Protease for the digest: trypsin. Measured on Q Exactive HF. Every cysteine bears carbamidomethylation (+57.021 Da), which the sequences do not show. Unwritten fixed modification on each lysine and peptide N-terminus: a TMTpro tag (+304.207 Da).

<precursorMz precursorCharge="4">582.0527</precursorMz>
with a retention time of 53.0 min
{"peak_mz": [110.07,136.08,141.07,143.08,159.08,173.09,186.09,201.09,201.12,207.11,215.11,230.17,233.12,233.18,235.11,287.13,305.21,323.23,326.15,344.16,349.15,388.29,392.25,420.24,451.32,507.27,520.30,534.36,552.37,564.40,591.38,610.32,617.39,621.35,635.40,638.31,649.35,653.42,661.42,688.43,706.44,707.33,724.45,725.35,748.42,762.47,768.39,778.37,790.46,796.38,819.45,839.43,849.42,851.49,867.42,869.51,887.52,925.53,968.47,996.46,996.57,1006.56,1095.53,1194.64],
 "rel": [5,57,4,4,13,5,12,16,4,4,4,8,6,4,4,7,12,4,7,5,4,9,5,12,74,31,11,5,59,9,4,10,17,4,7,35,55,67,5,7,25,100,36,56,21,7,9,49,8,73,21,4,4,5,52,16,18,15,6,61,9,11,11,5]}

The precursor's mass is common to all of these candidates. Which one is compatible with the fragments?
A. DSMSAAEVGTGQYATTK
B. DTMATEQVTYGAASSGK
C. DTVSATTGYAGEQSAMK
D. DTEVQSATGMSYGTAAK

Best fit: A
Counting the matched b and y ions gives 13 for A, 2 for B, 2 for C and 2 for D.

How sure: very high
Peak assignments:
136.08: imm(Y)
141.07: int(SA-H2O)
143.08: int(AA)
159.08: int(SA)
173.09: int(AT)
186.09: int(GQ)
201.09: int(AE)
207.11: int(YA-CO)
235.11: int(YA)
287.13: int(TGQ)
305.21: intact tag
344.16: int(GTGQ)
349.15: int(GQY)
392.25: a1
420.24: b1
451.32: y1
507.27: b2
534.36: y2-H2O
552.37: y2
610.32: a3
635.40: y3-H2O
638.31: b3
653.42: y3
706.44: y4-H2O
707.33: b4-H2O
724.45: y4
725.35: b4
768.39: a5
778.37: b5-H2O
796.38: b5
839.43: a6
849.42: b6-H2O
867.42: b6
869.51: y5-H2O
887.52: y5
968.47: a7
996.46: b7
1095.53: b8